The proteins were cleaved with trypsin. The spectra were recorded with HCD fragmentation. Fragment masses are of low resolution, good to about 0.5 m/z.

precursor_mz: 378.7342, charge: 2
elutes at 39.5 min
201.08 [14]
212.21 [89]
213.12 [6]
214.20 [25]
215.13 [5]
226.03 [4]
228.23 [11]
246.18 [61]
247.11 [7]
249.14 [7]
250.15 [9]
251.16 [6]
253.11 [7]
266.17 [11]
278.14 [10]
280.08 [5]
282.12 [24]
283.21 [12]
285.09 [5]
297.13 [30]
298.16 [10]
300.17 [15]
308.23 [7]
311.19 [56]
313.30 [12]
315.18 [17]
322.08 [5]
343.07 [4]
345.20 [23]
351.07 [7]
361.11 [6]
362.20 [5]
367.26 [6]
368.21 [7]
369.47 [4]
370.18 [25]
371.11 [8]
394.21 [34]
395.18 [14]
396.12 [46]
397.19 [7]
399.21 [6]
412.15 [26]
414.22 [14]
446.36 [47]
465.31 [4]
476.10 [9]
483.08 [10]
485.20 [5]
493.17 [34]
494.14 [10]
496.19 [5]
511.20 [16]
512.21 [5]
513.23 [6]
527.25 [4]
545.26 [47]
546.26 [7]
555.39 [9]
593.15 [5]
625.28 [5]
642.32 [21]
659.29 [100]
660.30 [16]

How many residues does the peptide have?
Length: 7 residues.

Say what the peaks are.
246.18 = y2, 345.20 = y3, 446.36 = y4, 545.26 = y5, 659.29 = y6, 212.21 = b2, 311.19 = b3, 412.15 = b4, 511.20 = b5, 527.25 = y5-H2O, 642.32 = y6-NH3, 394.21 = b4-H2O, 493.17 = b5-H2O, 494.14 = b5-H2O M+1, 512.21 = b5 M+1, 546.26 = y5 M+1, 660.30 = y6 M+1

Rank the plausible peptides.
PNVTVVK (high)